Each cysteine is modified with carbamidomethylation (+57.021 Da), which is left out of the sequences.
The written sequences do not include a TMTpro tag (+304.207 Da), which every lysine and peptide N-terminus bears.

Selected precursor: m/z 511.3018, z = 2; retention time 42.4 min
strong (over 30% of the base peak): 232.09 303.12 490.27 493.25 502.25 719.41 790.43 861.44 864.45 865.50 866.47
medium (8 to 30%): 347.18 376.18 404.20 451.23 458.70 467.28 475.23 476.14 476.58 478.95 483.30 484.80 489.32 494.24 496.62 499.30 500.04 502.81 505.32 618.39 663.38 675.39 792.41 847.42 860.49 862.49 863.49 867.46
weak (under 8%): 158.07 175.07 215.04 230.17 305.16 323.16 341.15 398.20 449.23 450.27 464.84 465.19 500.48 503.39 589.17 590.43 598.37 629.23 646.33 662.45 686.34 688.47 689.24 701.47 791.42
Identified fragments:
175.07 y1
232.09 y2
303.12 y3
646.33 y6
376.18 b1
489.32 b2
590.43 b3
719.41 b4
790.43 b5
847.42 b6
158.07 y1-NH3
215.04 y2-NH3
629.23 y6-NH3
701.47 b4-H2O
502.25 precursor-H2O^2
791.42 b5 13C
Plausible peptides:
1) ALTEAGR: 90%
2) ALSVDGR: 10%
Formula: C37[13C]7H77N11[15N]2O14 | Precursor error: +0.2 ppm | Explained intensity: 35% | Backbone bonds with an ion: 6 of 6 | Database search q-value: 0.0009 | Organism: Streptomyces formicae | Order not fixed by the main ion series: none

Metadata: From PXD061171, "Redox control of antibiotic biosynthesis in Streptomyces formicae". Sample: Streptomyces formicae. Sample details: material: whole-cell biomass; medium: SFM agar; time: 5 days growth. The sample was digested using trypsin. MS2 spectra: CID, acquired on Orbitrap Eclipse. Fragments were measured at unit resolution, so match them within 0.5 m/z.